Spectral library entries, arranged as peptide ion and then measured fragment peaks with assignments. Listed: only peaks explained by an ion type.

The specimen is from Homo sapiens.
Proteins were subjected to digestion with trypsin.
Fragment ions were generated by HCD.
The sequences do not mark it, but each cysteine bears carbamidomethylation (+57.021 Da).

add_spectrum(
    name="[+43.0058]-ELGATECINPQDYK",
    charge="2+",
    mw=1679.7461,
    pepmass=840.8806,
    peakList={
    102.055: (9, "immonium E"),
    129.102: (7, "y1-H2O"),
    130.086: (5, "y1-NH3"),
    133.043: (5, "immonium C(cam)"),
    145.061: (15, "a1"),
    147.113: (15, "y1"),
    171.113: (11, "internal LG"),
    173.056: (64, "b1"),
    212.102: (7, "internal NP"),
    213.086: (3, "internal TE-H2O"),
    226.119: (6, "internal PQ"),
    230.114: (6, "internal GAT"),
    231.096: (6, "internal TE"),
    242.150: (7, "internal LGA"),
    258.144: (4, "a2"),
    268.130: (4, "b2-H2O"),
    274.121: (3, "internal CI"),
    286.139: (37, "b2"),
    310.175: (27, "y2"),
    325.149: (5, "b3-H2O"),
    325.186: (13, "internal INP"),
    341.145: (27, "internal PQD"),
    343.160: (69, "b3"),
    343.197: (5, "internal LGAT"),
    388.163: (8, "internal CIN"),
    391.127: (7, "internal TEC"),
    414.198: (17, "b4"),
    425.202: (19, "y3"),
    497.235: (8, "b5-H2O"),
    504.209: (11, "internal TECI"),
    515.246: (5, "b5"),
    536.233: (4, "y4-NH3"),
    553.258: (5, "y4"),
    626.278: (7, "b6-H2O"),
    650.313: (100, "y5"),
    746.342: (6, "y6-H2O"),
    747.329: (8, "y6-NH3"),
    764.356: (48, "y6"),
    877.440: (17, "y7"),
    1037.470: (35, "y8"),
    1148.508: (4, "y9-H2O"),
    1166.515: (22, "y9"),
    1267.561: (26, "y10"),
    1377.600: (3, "y12-H2O"),
    1395.612: (9, "y12")
}
)
Est. probability: 0.99

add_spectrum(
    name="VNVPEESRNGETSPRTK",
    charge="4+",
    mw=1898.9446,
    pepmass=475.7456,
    peakList={
    102.055: (8, "immonium E"),
    129.103: (20, "y1-H2O"),
    130.087: (12, "y1-NH3"),
    147.113: (25, "y1"),
    186.124: (31, "a2"),
    197.092: (16, "b2-NH3"),
    197.129: (6, "internal VP"),
    199.108: (19, "internal PE-CO"),
    214.119: (82, "b2"),
    227.103: (15, "internal PE"),
    313.187: (6, "b3"),
    487.227: (11, "internal ESRN"),
    501.316: (10, "y4"),
    529.930: (100, "y14^3+"),
    571.323: (5, "y5-NH3"),
    588.346: (5, "y5"),
    616.822: (15, "y11^2+"),
    672.831: (6, "y12-NH3^2+"),
    681.343: (33, "y12^2+"),
    689.396: (9, "y6"),
    736.861: (5, "y13-H2O^2+"),
    745.864: (44, "y13^2+"),
    785.878: (5, "y14-NH3^2+"),
    794.391: (39, "y14^2+")
}
)
Est. probability: 0.99

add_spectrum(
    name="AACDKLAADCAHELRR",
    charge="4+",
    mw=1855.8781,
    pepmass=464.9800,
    peakList={
    102.056: (14, "immonium E"),
    110.072: (82, "immonium H"),
    112.088: (10, "immonium R-NH3"),
    115.087: (91, "a2"),
    133.044: (40, "immonium C(cam)"),
    143.082: (38, "b2"),
    158.093: (9, "y1-NH3"),
    175.120: (73, "y1"),
    204.081: (10, "internal AC-CO"),
    222.656: (8, "y3^2+"),
    232.076: (10, "internal AC"),
    244.130: (16, "internal DK"),
    276.066: (23, "internal CD"),
    347.102: (9, "internal ACD"),
    355.707: (10, "y5^2+"),
    391.227: (12, "y6^2+"),
    404.159: (10, "internal CDK"),
    444.307: (8, "y3"),
    462.729: (11, "y7-NH3^2+"),
    471.242: (95, "y7^2+"),
    517.243: (10, "internal CDKL"),
    528.755: (26, "y8^2+"),
    555.760: (9, "y9-NH3^2+"),
    564.274: (49, "y9^2+"),
    572.278: (24, "y14^3+"),
    591.280: (14, "y10-NH3^2+"),
    595.955: (10, "y15^3+"),
    596.288: (14, "y15^3+ iso1"),
    599.792: (100, "y10^2+"),
    647.822: (10, "y11-NH3^2+"),
    656.334: (80, "y11^2+"),
    659.319: (8, "b6"),
    693.384: (7, "y5-NH3"),
    720.382: (25, "y12^2+"),
    777.894: (22, "y13^2+")
}
)
Est. probability: 0.90

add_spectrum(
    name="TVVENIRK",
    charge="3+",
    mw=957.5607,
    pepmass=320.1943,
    peakList={
    102.056: (13, "immonium E"),
    129.103: (70, "y1-H2O"),
    130.087: (38, "y1-NH3"),
    147.113: (52, "y1"),
    173.129: (100, "a2"),
    183.113: (7, "b2-H2O"),
    201.124: (46, "b2"),
    303.212: (7, "y2"),
    330.197: (11, "y5^2+"),
    379.730: (33, "y6^2+"),
    416.298: (5, "y3"),
    530.342: (47, "y4"),
    641.369: (7, "y5-H2O"),
    642.360: (7, "y5-NH3"),
    659.384: (61, "y5"),
    758.455: (7, "y6")
}
)
Est. probability: 0.99